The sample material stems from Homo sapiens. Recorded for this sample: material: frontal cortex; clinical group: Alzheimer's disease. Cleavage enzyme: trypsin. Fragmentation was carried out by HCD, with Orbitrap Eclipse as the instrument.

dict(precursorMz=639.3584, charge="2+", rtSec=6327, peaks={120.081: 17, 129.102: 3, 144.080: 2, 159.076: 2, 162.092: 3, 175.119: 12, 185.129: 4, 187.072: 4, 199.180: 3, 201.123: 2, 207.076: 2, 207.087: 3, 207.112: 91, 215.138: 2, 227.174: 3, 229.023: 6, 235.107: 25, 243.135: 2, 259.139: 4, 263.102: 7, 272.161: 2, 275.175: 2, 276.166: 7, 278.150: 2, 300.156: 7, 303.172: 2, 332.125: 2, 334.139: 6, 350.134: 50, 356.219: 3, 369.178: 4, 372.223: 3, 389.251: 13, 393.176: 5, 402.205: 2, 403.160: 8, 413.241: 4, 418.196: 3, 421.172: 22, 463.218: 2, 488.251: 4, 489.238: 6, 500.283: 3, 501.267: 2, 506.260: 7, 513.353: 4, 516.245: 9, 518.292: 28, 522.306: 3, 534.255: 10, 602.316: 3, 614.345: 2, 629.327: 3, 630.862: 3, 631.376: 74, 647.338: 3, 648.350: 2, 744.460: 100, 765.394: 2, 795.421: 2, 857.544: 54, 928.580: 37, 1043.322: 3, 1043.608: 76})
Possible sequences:
  SFDALLIELTR - 99%
Modifications: none
Intensity explained: 92%
Bond coverage: 9 of 10
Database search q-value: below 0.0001
Protein: Serine/threonine-protein kinase DCLK2 (DCLK2, Q8N568)
Residues: 98-108
Organism: Homo sapiens
Residues the ladder does not order: S1-F2
Assigned peaks:
120.081  imm. F
159.076  internal DA-CO
175.119  y1
185.129  internal AL
187.072  internal DA
199.180  internal LL-CO
207.112  a2
215.138  internal LT
227.174  internal LL
235.107  b2
243.135  internal IE
259.139  y2-NH3
263.102  internal FD
276.166  y2
300.156  internal DAL
332.125  b3-H2O
334.139  internal FDA
350.134  b3
356.219  internal LIE
372.223  y3-NH3
389.251  y3
393.176  a4
403.160  b4-H2O
413.241  internal DALL
421.172  b4
500.283  y4-H2O
501.267  y4-NH3
506.260  a5
516.245  b5-H2O
518.292  y4
522.306  y9++
534.255  b5
614.345  y5-NH3
629.327  b6-H2O
631.376  y5
647.338  b6
744.460  y6
857.544  y7
928.580  y8
1043.608  y9